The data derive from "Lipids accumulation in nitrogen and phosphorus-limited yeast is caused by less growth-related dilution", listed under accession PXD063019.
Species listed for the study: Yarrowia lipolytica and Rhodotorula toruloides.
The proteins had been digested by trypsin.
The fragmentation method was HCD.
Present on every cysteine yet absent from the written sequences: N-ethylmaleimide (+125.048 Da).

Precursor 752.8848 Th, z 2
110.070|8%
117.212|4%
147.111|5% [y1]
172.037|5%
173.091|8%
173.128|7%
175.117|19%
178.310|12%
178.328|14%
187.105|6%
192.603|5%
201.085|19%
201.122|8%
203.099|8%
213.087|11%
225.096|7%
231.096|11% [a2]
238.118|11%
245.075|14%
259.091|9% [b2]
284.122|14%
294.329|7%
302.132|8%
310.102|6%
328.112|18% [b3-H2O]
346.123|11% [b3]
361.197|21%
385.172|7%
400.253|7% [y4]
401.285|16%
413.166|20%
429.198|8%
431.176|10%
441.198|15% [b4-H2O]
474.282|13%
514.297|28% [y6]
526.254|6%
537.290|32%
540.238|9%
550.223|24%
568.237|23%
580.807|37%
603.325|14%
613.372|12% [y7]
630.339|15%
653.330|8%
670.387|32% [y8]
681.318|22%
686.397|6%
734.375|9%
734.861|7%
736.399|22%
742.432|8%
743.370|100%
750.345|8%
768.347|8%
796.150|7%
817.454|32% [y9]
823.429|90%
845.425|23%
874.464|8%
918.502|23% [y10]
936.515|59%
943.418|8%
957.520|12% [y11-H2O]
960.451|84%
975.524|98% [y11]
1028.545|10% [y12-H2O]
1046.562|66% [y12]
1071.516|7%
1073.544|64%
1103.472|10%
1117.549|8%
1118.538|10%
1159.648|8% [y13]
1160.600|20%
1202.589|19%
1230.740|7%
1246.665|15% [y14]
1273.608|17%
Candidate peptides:
1) EESLAGTFGVGGPGVK (prob. 99%)
Modified residues: none
Molecular formula: C66H105N17O23
Error: -1.2 ppm
Intensity explained: 27%
Bonds covered: 11 of 15
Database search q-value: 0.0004
Neutral mass: 1503.755 Da
Probable second peptide in the scan: ETAEIDNQEIWR (2+, m/z 752.36): y1 175.117, b3 302.132, y2 361.197, b4 431.176, y3 474.282, y4 603.325, y6 845.425, y7 960.451, y10 1273.608